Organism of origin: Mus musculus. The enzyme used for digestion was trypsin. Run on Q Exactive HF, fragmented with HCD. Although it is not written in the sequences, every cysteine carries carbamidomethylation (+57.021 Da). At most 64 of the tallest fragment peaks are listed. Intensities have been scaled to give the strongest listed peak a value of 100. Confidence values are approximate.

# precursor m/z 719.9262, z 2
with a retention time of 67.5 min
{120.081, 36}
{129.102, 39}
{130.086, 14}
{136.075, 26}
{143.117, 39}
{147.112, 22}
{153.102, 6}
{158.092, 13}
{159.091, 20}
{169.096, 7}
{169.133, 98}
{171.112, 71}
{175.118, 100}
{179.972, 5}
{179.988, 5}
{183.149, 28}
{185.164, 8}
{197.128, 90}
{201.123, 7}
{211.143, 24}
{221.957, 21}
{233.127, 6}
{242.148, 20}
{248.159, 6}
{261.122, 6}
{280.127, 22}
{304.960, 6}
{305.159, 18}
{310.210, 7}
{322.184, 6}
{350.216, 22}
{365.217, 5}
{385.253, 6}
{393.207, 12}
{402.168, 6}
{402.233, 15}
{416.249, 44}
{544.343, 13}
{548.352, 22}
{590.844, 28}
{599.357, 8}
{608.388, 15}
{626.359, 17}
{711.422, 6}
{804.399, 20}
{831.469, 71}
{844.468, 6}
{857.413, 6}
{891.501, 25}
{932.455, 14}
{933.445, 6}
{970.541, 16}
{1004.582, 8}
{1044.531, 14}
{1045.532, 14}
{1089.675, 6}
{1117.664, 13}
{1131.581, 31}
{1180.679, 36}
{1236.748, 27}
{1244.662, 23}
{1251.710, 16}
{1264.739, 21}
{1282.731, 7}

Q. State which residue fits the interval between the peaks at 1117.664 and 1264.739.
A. The step is 147.075; phenylalanine (F) has residue mass 147.068 and matches it.

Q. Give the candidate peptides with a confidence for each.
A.
* AVAPLRPGELLFR (0.99)

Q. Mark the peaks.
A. 175.118 [y1], 831.469 [y7], 171.112 [b2], 143.117 [a2], 1180.679 [y10-NH3], 120.081 [immonium F], 183.149 [internal PL-CO], 590.844 [y10-NH3(2+)], 1236.748 [a12], 891.501 [b9], 211.143 [internal PL], 548.352 [y4], 1264.739 [b12], 242.148 [b3], 305.159 [y2-NH3], 626.359 [y11-NH3(2+)], 970.541 [y8-NH3], 1251.710 [y11-NH3], 608.388 [b6], 158.092 [y1-NH3], 1117.664 [b11], 599.357 [y10(2+)], 1004.582 [b10], 169.096 [internal AP], 711.422 [parent-NH3(2+)], 322.184 [y2], 153.102 [b2-H2O], 1089.675 [a11]

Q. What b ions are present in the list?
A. b2, b3, b6, b9, b10, b11 and b12.